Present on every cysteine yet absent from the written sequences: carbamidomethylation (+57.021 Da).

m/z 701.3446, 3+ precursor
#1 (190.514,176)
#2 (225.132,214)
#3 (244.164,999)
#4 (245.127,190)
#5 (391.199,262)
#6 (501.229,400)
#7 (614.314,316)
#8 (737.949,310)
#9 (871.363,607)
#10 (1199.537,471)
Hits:
1. SDINALILDYLMM[+15.9949]EGYPK - 35%
2. SDINALILDYLM[+15.9949]MEGYPK - 20%
3. another sequence or form - 45%
These differ only in where the modification sits.
Precursor neutral mass: 2101.012 Da
Assignments, assuming the first: 244.164 y2, 871.363 y7, 501.229 b5, 614.314 b6

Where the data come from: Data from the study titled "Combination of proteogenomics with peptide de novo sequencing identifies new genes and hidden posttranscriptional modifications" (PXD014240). The sample was sourced from Sordaria macrospora. Enzyme used for proteolysis: trypsin.